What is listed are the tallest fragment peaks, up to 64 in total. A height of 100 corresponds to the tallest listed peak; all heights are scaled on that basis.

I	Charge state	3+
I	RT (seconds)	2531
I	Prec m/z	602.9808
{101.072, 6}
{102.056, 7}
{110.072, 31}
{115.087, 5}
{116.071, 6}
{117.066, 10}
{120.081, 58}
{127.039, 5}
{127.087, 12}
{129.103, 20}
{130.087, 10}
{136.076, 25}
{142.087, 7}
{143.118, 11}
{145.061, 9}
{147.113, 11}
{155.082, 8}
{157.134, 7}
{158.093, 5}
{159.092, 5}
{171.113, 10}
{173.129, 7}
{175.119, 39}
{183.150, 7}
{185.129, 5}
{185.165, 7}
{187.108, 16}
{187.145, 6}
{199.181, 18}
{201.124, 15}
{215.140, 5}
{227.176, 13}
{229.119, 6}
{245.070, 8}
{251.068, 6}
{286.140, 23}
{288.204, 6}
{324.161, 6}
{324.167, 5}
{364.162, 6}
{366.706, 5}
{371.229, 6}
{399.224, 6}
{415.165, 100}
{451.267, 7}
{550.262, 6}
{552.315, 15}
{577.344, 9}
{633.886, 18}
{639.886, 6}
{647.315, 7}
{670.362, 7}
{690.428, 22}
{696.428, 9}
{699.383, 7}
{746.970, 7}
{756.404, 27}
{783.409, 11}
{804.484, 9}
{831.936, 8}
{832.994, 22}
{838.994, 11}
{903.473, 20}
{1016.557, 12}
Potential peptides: {"SGPPEHK[Carboxymethyl]LFGFTYLR": 0.75}
Precursor neutral mass: 1805.921 Da
Annotated peaks:
mz,ion
102.056,E immonium
110.072,H immonium
117.066,a2
120.081,F immonium
136.076,Y immonium
145.061,b2
158.093,y1-NH3
175.119,y1
288.204,y2
364.162,internal PEH
451.267,y3
550.262,internal PEHK[Carboxymethyl]
552.315,y4
647.315,internal PPEHK[Carboxymethyl]
670.362,y10++
699.383,y5
756.404,y6
783.409,y12++
831.936,y13++
903.473,y7
1016.557,y8

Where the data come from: The sample: material: painting ground layer (canvas). The peptides come from proteins digested with trypsin. Note that the data were acquired on Q Exactive HF with HCD fragmentation.